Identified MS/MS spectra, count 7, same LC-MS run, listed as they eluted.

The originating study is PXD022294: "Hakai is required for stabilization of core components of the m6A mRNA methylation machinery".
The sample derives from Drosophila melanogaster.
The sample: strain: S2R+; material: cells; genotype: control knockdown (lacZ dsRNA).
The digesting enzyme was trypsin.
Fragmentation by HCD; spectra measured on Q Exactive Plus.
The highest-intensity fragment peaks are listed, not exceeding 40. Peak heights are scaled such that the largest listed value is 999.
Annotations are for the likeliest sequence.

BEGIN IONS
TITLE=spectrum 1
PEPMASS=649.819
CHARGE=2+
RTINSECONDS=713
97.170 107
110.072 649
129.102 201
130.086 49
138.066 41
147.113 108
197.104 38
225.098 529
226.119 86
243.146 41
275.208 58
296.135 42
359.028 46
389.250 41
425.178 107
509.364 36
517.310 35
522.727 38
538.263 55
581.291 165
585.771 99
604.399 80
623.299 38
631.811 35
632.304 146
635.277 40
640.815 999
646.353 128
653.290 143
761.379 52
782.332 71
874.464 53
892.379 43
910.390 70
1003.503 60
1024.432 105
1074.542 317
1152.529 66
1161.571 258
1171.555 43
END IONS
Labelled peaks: 147.113 = y1 +K, 275.208 = y2 +K, 389.250 = y3 +N, 517.310 = y4 +Q, 646.353 = y5 +E, 761.379 = y6 +D, 874.464 = y7 +L, 1003.503 = y8 +E, 1074.542 = y9 +A, 1161.571 = y10 +S, 581.291 = y10(2+), 225.098 = b2 +HS, 296.135 = b3 +A, 425.178 = b4 +E, 538.263 = b5 +L, 653.290 = b6 +D, 782.332 = b7 +E, 910.390 = b8 +Q, 1024.432 = b9 +N, 1152.529 = b10 +K, 129.102 = y1-18, 130.086 = y1-17, 635.277 = b6-18, 892.379 = b8-18, 197.104 = a2, 640.815 = p-18(2+), 243.146 = int. NK, 110.072 = imm H
Shortlist:
1. HSAELDEQNKK	99%
Intensity explained: 85%

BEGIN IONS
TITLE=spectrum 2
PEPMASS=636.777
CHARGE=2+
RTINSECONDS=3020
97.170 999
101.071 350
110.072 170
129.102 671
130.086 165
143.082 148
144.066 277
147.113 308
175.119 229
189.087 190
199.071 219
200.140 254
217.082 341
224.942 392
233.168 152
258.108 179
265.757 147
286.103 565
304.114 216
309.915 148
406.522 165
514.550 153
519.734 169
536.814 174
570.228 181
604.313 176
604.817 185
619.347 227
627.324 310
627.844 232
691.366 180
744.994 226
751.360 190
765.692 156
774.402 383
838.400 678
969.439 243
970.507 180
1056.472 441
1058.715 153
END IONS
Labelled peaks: 147.113 = y1 +K, 751.360 = y6, 838.400 = y7 +S, 969.439 = y8 +M, 1056.472 = y9 +S, 217.082 = b2 +DT, 304.114 = b3 +S, 129.102 = y1-18, 130.086 = y1-17, 604.313 = y5-18, 774.402 = y7-64, 519.734 = y9-18(2+), 199.071 = b2-18, 286.103 = b3-18, 189.087 = a2, 101.071 = imm Q
Shortlist:
1. DTSMSEM[Oxidation]SQLK	99%
Intensity explained: 49%

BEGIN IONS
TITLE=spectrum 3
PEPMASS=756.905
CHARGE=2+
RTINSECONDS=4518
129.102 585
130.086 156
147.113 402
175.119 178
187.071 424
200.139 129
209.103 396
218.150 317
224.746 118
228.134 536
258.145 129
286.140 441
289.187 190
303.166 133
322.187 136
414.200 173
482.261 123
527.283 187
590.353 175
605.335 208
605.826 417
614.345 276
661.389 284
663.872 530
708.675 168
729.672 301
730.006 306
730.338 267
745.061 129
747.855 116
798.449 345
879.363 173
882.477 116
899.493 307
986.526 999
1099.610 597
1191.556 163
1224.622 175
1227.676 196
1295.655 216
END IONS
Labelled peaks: 147.113 = y1 +K, 218.150 = y2 +A, 289.187 = y3 +A, 590.353 = y6 +STL, 661.389 = y7 +A, 798.449 = y8 +H, 899.493 = y9 +T, 986.526 = y10 +S, 1099.610 = y11 +L, 1227.676 = y12 +Q, 614.345 = y12(2+), 663.872 = y13(2+) +V, 187.071 = b2 +GE, 286.140 = b3 +V, 414.200 = b4 +Q, 527.283 = b5 +L, 1224.622 = b12, 1295.655 = b13 +A, 129.102 = y1-18, 130.086 = y1-17, 200.139 = y2-18, 605.335 = y12-18(2+), 605.826 = y12-17(2+), 258.145 = a3, 209.103 = int. HA, 228.134 = int. VQ
Shortlist:
1. GEVQLSTHASTLAAK	99%
Intensity explained: 78%

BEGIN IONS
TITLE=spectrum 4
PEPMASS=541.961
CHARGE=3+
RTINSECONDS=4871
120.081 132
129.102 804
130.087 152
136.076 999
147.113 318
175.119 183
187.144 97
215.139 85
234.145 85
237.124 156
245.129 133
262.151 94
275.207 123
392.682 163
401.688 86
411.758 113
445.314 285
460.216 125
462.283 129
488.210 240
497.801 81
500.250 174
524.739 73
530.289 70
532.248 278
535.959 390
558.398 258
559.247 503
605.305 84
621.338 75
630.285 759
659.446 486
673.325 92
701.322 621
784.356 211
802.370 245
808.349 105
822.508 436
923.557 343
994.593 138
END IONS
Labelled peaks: 147.113 = y1 +K, 275.207 = y2 +K, 445.314 = y4 +GL, 558.398 = y5 +L, 659.446 = y6 +T, 822.508 = y7 +Y, 411.758 = y7(2+), 923.557 = y8 +T, 462.283 = y8(2+), 994.593 = y9 +A, 497.801 = y9(2+), 488.210 = b4, 559.247 = b5 +A, 630.285 = b6 +A, 701.322 = b7 +A, 802.370 = b8 +T, 401.688 = b8(2+), 129.102 = y1-18, 130.087 = y1-17, 784.356 = b8-18, 392.682 = b8-18(2+), 524.739 = b10-18(2+), 460.216 = a4, 673.325 = a7, 535.959 = p-18(3+), 187.144 = int. TL-28, 215.139 = int. TL, 136.076 = imm Y
Shortlist:
1. RTDDAAATYTLGLKK	99%
Intensity explained: 84%

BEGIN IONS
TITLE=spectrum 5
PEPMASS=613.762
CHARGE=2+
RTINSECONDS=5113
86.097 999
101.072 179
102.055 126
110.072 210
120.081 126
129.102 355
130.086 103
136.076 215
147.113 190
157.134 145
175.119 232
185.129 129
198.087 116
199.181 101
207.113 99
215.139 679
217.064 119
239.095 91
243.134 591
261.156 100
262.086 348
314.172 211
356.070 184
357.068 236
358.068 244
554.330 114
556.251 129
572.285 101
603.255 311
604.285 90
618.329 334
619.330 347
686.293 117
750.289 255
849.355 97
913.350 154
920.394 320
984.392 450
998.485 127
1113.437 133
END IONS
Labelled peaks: 175.119 = y1 +R, 603.255 = y4 +AC[Nethylmaleimide]E, 750.289 = y5 +M[Oxidation], 913.350 = y6 +Y, 984.392 = y7 +A, 1113.437 = y8 +E, 243.134 = b2 +LE, 314.172 = b3 +A, 686.293 = y5-64, 849.355 = y6-64, 920.394 = y7-64, 215.139 = a2, 86.097 = imm L/I, 102.055 = imm E, 136.076 = imm Y
Shortlist:
1. LEAYM[Oxidation]AC[Nethylmaleimide]ER	99%
Intensity explained: 53%

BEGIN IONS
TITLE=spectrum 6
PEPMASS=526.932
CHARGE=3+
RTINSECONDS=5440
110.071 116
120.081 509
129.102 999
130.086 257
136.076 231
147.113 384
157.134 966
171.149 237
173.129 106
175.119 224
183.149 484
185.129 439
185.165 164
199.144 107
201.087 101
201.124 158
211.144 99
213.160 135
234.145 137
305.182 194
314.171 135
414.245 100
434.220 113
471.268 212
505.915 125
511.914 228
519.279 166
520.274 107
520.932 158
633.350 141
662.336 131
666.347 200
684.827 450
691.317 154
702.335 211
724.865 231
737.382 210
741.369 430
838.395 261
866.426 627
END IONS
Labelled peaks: 175.119 = y1 +R, 434.220 = y3 +MQ, 691.317 = y5 +EQ, 737.382 = y12-18(2+), 520.932 = p-18(3+)
Shortlist:
1. SKELETSLEQMQR	90%
Intensity explained: 8%

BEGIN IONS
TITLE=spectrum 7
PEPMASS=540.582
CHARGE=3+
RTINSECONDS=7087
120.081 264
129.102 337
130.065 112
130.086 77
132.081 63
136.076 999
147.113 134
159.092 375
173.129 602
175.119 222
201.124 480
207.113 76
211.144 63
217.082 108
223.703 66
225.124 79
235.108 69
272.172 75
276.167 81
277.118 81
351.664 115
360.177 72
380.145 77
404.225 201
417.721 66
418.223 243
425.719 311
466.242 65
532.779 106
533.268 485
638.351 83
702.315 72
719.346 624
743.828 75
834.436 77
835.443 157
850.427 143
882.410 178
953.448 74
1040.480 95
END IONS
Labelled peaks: 175.119 = y1 +R, 276.167 = y2 +T, 404.225 = y3 +Q, 533.268 = y4 +E, 719.346 = y5 +W, 360.177 = y5(2+), 882.410 = y6 +Y, 953.448 = y7 +A, 1040.480 = y8 +S, 201.124 = b2 +TV, 702.315 = y5-17, 351.664 = y5-17(2+), 173.129 = a2, 207.113 = int. AY-28, 217.082 = int. SE, 235.108 = int. AY, 380.145 = int. SEY, 136.076 = imm Y, 159.092 = imm W
Shortlist:
1. TVSEYSAYWEQTR	99%
Intensity explained: 65%